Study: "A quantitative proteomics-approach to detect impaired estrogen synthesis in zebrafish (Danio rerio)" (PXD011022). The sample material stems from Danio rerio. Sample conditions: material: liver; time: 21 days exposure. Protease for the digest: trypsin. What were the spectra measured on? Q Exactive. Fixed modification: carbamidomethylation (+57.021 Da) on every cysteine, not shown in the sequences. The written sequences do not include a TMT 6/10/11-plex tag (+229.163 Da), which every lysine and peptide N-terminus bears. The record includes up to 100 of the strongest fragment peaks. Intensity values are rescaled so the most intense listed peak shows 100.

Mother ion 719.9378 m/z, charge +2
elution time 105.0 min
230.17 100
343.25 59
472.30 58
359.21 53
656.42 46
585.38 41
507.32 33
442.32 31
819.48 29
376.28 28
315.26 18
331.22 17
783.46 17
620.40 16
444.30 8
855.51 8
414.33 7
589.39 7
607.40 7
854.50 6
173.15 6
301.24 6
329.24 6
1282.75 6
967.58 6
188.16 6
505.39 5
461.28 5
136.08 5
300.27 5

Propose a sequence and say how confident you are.
1) ELLAYIMK: 99%

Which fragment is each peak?
intact tag = 230.17 | b2 = 472.30 | b1 = 359.21 | b4 = 656.42 | b3 = 585.38 | y2 = 507.32 | b5 = 819.48 | y1 = 376.28 | a1 = 331.22 | y4 = 783.46 | y3 = 620.40 | a2 = 444.30 | y5 = 854.50 | y6 = 967.58 | LLAY internal = 461.28 | Y immonium = 136.08